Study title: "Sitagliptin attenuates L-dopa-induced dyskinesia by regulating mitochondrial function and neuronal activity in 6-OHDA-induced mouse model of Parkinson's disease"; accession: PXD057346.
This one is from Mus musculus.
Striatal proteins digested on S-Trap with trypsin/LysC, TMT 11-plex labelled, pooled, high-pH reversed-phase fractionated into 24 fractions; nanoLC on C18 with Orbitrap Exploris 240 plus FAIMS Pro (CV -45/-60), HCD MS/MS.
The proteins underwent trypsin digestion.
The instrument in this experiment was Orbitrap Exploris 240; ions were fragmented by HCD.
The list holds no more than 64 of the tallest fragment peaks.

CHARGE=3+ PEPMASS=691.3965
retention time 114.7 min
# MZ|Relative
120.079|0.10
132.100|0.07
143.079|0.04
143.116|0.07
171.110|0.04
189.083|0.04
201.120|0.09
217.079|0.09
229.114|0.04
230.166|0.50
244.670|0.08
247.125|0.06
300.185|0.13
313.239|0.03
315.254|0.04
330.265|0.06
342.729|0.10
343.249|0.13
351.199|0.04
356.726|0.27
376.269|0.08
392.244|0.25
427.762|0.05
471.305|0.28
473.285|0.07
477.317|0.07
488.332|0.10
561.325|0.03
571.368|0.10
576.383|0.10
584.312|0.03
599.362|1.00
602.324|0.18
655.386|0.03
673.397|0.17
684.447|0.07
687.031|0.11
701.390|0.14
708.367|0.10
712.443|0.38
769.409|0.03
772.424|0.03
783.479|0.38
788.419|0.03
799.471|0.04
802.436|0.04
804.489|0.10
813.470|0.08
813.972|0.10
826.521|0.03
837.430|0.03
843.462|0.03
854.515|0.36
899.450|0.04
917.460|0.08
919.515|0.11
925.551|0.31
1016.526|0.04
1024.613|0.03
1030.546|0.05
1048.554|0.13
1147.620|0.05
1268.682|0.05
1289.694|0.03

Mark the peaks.
- b3+, 599.362
- tag ion, 230.166
- b5+, 783.479
- b4+, 712.443
- b6+, 854.515
- b7+, 925.551
- b2+, 471.305
- int. EN(+0.98)K(+229.16), 602.324
- int. N(+0.98)K(+229.16)VT, 673.397
- int. VEN(+0.98)K(+229.16), 701.390
- y7+, 1048.554
- b1+, 343.249
- y6+, 919.515
- b11++ 13C, 813.972
- a3+, 571.368
- y5+, 804.489
- int. TD, 217.079
- int. VT, 201.120
- b11++, 813.470
- int. N(+0.98)K(+229.16), 473.285
- int. AV-CO, 143.116
- a4+, 684.447
- y1+, 132.100
- y2+, 247.125
- y7-H2O+, 1030.546
- b10+, 1268.682
- y8+, 1147.620
- int. AV, 171.110
- int. AA, 143.079
- a1+, 315.254
- y2-H2O+, 229.114
- int. TD-CO, 189.083
- int. EN(+0.98)K(+229.16)-H2O, 584.312
- a6+, 826.521
- y10+, 1289.694
- b8+, 1024.613

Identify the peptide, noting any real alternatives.
(+229.16)-LQQIAAAVEN(+0.98)K(+229.16)VTDL
Reliability: 99%

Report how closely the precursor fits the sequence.
From the calculated m/z, 691.4050, an error of -12.2 ppm follows.

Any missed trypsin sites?
Missed sites: 1, after K11.

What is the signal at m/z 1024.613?
The peak at m/z 1024.613 is assigned to b8+, which represents the first 8 residues (LQQIAAAV), charge 1+.

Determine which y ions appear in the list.
y1, y2, y5, y6, y7, y8 and y10.